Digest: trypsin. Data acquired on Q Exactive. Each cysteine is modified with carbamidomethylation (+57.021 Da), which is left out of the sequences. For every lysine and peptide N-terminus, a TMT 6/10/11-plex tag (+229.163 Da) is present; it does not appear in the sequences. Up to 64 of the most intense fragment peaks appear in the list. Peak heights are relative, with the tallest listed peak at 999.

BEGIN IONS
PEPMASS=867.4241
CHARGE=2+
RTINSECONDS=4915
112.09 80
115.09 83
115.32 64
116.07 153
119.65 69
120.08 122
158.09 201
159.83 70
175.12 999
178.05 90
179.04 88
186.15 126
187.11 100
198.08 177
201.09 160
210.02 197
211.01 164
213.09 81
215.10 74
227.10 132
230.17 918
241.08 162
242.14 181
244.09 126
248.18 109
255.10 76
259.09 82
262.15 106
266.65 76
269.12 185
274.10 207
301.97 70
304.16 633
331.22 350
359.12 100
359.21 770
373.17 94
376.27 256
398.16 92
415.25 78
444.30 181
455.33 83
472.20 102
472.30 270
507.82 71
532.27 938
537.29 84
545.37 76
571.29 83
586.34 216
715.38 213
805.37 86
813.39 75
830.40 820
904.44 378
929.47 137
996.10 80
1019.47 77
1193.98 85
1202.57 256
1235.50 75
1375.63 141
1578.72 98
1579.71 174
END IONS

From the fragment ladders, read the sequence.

At charge 2+, a precursor m/z of 867.4241 gives a neutral mass of 1732.834 Da.

y series, C-terminal residue first, counted from water plus a proton (19.018):
y1 175.12: +156.10 = R
y2 304.16: +129.04 = E
y4 532.27: +228.11 = perhaps D + L/I, or E + V, or M + P (order unknown)
y 805.37: +273.10 = perhaps C(+57.02) + L/I, or S + W (order unknown)
y 904.44: +99.07 = V
y 1019.47: +115.03 = D
y 1375.63: +356.16 = an unread stretch
From the last y ion to the whole peptide (MH+): 358.21 = E with the terminal +229.16

b ions: N-terminus first, starting mass one proton (1.007):
b1 359.21: +358.20 = E with the terminal +229.16
b2 472.30: +113.09 = L/I
b3 586.34: +114.04 = N
b4 715.38: +129.04 = E
b5 830.40: +115.02 = D
b6 929.47: +99.07 = V
b 1202.57: +273.10 = perhaps C(+57.02) + L/I, or S + W (order unknown)

That gives ELNEDV<gap 273.10><gap 228.11>ER; these steps do not settle the rest. Each L may be isoleucine.

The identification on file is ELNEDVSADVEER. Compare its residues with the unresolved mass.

SAD accounts for the 273.10 gap (calc. 273.096).
VE accounts for the 228.11 gap (calc. 228.111).
Total: 1732.832 Da calculated, 1732.834 Da from the precursor.

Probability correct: 0.99
Annotation: immonium R-NH3 112.09, y1-NH3 158.09, y1 175.12, VS internal 187.11, DV internal 215.10, tag ion 230.17, EE-H2O internal 241.08, NE internal 244.09, EE internal 259.09, SAD internal 274.10, y2 304.16, a1 331.22, NED internal 359.12, b1 359.21, DVSA internal 373.17, a2 444.30, LNED internal 472.20, b2 472.30, y4 532.27, b3 586.34, b4 715.38, y7 805.37, b5-NH3 813.39, b5 830.40, y8 904.44, b6 929.47, y9 1019.47, b9 1202.57, y12 1375.63